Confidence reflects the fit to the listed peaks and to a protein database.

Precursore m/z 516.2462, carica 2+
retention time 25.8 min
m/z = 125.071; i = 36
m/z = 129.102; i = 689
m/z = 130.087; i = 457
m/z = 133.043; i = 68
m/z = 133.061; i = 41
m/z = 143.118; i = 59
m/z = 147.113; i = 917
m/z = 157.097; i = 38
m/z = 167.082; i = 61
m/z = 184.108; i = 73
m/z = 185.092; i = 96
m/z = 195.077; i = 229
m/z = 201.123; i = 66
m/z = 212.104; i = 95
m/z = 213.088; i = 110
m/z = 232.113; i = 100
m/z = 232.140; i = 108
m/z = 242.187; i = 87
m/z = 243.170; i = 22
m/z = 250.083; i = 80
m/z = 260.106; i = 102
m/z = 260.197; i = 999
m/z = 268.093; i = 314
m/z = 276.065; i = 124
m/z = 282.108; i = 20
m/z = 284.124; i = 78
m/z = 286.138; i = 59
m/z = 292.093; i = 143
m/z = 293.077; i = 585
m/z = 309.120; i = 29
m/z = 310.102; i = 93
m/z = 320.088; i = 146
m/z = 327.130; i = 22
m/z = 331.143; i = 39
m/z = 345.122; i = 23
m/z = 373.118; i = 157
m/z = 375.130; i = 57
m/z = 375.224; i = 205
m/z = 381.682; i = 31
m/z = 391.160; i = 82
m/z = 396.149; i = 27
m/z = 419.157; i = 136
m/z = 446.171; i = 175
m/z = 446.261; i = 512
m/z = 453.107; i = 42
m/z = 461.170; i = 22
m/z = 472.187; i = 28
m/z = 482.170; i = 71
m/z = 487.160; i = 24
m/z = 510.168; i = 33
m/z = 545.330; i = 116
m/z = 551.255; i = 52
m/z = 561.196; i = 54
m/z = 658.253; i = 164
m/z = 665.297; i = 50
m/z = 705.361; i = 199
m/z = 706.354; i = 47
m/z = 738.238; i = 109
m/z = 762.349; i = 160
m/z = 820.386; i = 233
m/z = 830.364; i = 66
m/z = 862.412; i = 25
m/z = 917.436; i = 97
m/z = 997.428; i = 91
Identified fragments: 260.197 y2, 147.113 y1, 129.102 y1-H2O, 446.261 y4, 130.087 y1-NH3, 820.386 y7, 195.077 b2-NH3, 375.224 y3, 705.361 y6, 446.171 internal DC[Carbamidomethyl]VA, 658.253 internal PDC[Carbamidomethyl]VAD, 373.118 internal PDC[Carbamidomethyl], 276.065 internal DC[Carbamidomethyl], 545.330 y5, 213.088 internal PD, 260.106 internal C[Carbamidomethyl]V, 232.113 internal C[Carbamidomethyl]V-CO, 917.436 y8, 185.092 internal PD-CO, 212.104 b2, 310.102 b3-NH3, 242.187 y2-H2O, 184.108 a2, 133.043 imm C(cam), 286.138 internal VAD, 331.143 internal C[Carbamidomethyl]VA, 309.120 b3-H2O, 472.187 internal PDC[Carbamidomethyl]V, 487.160 b4, 243.170 y2-NH3, 327.130 b3
Match: NPDC[Carbamidomethyl]VADIK
Probability correct: 0.99
Modified residues: carbamidomethylation on C4 | Chemical formula: C42H70N12O16S | Explained intensity: 68% | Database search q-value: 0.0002 | Neutral mass: 1030.478 Da

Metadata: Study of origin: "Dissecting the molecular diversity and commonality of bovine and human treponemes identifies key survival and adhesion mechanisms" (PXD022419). Experimental condition: organism: Treponema pedis; material: cell pellet. Cleaved with trypsin. Instrument of acquisition: Q Exactive.